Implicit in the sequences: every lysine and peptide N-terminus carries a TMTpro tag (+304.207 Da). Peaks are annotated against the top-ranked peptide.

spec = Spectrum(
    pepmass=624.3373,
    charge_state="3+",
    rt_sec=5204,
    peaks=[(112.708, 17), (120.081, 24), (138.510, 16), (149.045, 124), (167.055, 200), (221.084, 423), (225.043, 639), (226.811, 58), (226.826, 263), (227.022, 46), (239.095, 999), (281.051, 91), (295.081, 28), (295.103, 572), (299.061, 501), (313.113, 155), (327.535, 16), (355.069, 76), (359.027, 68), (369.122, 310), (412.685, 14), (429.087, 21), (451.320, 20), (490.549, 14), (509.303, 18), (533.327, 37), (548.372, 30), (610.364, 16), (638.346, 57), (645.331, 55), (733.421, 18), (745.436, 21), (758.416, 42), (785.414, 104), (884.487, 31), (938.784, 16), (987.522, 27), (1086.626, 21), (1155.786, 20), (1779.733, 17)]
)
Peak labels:
* 645.33 = y(6)
* 758.42 = y(7) +L
* 987.52 = y(9) +TQ
* 509.30 = b(2) +FG
* 638.35 = b(3) +E
* 785.41 = b(4) +F
* 884.49 = b(5) +V
* 120.08 = imm. F
Candidate: FGEFVTQLGNAVER, probability 90%
Mods: only the fixed ones | Chemical formula: C78[13C]7H132N20[15N]2O25 | Species: Bdellovibrio bacteriovorus | Residues whose order the peaks leave open: F1-G2, T6-Q7, G9-R14

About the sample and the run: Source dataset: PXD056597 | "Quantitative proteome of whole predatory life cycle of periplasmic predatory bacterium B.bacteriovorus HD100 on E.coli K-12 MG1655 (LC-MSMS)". Organism of origin: Bdellovibrio bacteriovorus HD100. Sample details: strain: HD100 and K-12 MG1655; material: cell pellet; genotype: wild type; medium: Ca/HEPES buffer. The digestion used trypsin. MS instrument: Orbitrap Fusion Lumos.